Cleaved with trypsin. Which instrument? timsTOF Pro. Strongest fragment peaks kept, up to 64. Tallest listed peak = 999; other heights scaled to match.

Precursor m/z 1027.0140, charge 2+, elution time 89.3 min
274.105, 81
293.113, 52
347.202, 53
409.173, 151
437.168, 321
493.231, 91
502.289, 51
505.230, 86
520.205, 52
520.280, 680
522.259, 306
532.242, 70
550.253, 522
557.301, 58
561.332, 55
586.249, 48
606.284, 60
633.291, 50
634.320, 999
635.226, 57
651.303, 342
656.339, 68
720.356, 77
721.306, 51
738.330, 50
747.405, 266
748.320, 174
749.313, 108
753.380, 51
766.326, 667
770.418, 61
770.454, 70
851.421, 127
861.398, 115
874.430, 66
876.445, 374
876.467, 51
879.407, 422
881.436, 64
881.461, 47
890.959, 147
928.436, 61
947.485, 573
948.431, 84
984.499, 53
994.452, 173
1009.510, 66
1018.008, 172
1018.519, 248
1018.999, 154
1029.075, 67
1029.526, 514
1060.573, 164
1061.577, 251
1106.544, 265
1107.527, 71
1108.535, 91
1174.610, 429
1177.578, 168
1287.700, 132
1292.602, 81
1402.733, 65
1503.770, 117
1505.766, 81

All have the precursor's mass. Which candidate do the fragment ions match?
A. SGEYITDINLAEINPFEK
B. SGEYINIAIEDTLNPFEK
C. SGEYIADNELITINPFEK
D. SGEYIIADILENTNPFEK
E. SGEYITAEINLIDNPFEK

Answer: A

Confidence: high
Peaks accounted for: 274.105 b3; 293.113 internal EY; 409.173 a4; 437.168 b4; 493.231 internal YITD; 520.280 y4; 522.259 a5; 532.242 b5-H2O; 550.253 b5; 633.291 b6-H2O; 634.320 y5; 651.303 b6; 738.330 a7; 747.405 y6; 748.320 b7-H2O; 766.326 b7; 851.421 a8; 861.398 b8-H2O; 876.445 y7; 879.407 b8; 881.461 y15-H2O++; 947.485 y8; 1018.008 precursor-H2O++; 1018.519 precursor-H2O++ iso1; 1060.573 y9; 1106.544 b10; 1174.610 y10; 1177.578 b11; 1287.700 y11; 1402.733 y12; 1503.770 y13